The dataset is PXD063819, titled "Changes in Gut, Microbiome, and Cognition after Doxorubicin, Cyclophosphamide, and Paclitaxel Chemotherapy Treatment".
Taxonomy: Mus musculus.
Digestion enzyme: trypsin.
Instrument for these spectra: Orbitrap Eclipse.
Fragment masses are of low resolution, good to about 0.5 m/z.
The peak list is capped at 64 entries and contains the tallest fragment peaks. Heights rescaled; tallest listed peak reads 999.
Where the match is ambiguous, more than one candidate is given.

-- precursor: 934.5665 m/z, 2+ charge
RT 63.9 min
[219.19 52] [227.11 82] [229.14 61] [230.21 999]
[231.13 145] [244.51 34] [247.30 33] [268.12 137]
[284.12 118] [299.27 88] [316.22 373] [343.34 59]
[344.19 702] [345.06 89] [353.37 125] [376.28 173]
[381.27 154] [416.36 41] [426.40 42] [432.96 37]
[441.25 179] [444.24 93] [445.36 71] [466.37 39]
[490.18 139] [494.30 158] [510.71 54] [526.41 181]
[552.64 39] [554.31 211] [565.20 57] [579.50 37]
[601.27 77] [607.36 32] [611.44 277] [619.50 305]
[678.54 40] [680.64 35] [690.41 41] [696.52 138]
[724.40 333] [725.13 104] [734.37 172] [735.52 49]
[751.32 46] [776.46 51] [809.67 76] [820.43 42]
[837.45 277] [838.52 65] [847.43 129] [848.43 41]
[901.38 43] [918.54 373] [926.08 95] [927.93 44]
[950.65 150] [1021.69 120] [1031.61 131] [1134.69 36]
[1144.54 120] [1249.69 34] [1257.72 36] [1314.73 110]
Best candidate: (+229.16)-NPLGLLIALDENK(+229.16), probability 99%
Formula: C79[13C]8H148N18[15N]2O24 | Calculated mass: 1867.1184 Da | Error: +0.0 ppm | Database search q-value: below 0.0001 | Protein's organism: Mus musculus | Order not fixed by the main ion series: none
What each peak is: 344.19: b1; 316.22: a1; 918.54: y6; 724.40: b5; 619.50: y3; 611.44: b4; 837.45: b6; 554.31: b3; 526.41: a3; 441.25: b2; 376.28: y1; 734.37: y4; 950.65: b7; 490.18: y2; 696.52: a5; 1031.61: y7; 847.43: y5; 1144.54: y8; 1021.69: b8; 1314.73: y10; 601.27: y3-18; 838.52: b6 isotope; 735.52: y4 isotope; 901.38: y6-17; 820.43: b6-17; 848.43: y5 isotope; 1134.69: b9; 1257.72: y9; 1249.69: b10